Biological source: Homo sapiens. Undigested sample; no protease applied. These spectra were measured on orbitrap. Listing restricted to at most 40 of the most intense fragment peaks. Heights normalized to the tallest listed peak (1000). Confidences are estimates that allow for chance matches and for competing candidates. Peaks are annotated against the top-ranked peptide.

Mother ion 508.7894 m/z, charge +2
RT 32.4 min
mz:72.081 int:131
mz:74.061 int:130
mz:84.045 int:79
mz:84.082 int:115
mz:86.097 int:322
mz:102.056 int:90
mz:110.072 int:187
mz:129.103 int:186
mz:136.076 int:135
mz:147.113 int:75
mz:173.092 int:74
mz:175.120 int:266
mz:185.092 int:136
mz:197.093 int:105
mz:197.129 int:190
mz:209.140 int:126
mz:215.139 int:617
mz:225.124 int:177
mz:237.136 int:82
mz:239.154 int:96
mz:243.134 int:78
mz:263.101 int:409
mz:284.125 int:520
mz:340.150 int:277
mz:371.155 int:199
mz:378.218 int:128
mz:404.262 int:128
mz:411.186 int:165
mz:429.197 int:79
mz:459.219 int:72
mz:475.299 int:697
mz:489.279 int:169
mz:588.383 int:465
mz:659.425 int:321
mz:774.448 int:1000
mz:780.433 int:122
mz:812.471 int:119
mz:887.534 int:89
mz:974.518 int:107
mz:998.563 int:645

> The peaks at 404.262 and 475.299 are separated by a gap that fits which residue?
The difference is 71.037, which corresponds to alanine (A), residue mass 71.037.

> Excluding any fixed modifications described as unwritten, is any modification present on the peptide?
The answer is no.

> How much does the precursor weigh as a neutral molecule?
1015.564 Da, i.e. (m/z − 1.00728) × 2.

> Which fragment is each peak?
74.06,imm. T
84.05,imm. E-H2O
84.08,imm. K-NH3
86.10,imm. L/I
102.06,a1
173.09,int. AT
175.12,y1
215.14,a2
225.12,b2-H2O
243.13,b2
340.15,b3-H2O
404.26,y3
411.19,b4-H2O
429.20,b4
475.30,y4
588.38,y5
659.43,y6
774.45,y7
887.53,y8

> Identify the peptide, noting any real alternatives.
EIDAIATKR
Probability: 99%

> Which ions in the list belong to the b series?
b2 and b4.

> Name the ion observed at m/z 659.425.
The identity of the m/z 659.425 peak is y6: the last 6 residues (AIATKR), charge 1+.